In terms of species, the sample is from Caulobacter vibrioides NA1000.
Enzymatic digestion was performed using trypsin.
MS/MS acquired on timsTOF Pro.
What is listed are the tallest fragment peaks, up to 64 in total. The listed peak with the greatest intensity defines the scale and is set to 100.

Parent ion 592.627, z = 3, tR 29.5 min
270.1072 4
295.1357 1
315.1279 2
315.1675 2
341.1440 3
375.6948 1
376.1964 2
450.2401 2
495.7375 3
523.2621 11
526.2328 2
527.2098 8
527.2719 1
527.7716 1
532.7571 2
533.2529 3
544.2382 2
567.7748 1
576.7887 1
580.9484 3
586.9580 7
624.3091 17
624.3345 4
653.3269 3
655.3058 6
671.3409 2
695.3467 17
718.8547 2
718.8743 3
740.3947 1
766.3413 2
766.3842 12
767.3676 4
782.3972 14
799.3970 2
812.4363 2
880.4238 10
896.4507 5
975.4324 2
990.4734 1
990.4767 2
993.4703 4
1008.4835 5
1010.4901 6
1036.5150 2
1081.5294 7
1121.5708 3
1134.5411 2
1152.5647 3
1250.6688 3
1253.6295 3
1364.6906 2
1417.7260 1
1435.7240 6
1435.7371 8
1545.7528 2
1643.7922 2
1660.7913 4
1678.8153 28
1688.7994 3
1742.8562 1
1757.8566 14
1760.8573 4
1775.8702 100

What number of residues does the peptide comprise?
17 residues long.

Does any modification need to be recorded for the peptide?
No.

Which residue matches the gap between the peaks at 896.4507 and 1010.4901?
Observed difference: 114.0394. Matching residue: asparagine (N). Residue mass: 114.0429.

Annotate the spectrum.
prec at 1775.8702, y16 at 1678.8153, y5 at 624.3091, y6 at 695.3467, y15++ at 782.3972, y7 at 766.3842, y4 at 523.2621, y8 at 880.4238, b6 at 527.2098, b11 at 1081.5294, b10 at 1010.4901, y13 at 1435.7240, b7 at 655.3058, y9 at 1008.4835, b9 at 896.4507, y16-H2O at 1660.7913, b10-NH3 at 993.4703, b3 at 270.1072, b12 at 1152.5647, y9-H2O++ at 495.7375, y10 at 1121.5708, b4 at 341.1440, y12 at 1364.6906, int. ADK at 315.1675, b11-NH3++ at 532.7571, y9-H2O at 990.4767, int. DGAA at 315.1279, b12++ at 576.7887, b12-H2O++ at 567.7748, y13-H2O at 1417.7260, b8-H2O++ at 375.6948

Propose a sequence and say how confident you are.
PDGAADKIQNAATGQYR (99%)

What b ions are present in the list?
b3, b4, b6, b7, b9, b10, b11 and b12.

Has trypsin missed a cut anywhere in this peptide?
1, C-terminal to K7.

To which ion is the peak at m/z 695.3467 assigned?
The ion y6 accounts for m/z 695.3467: the last 6 residues (ATGQYR), charge 1+.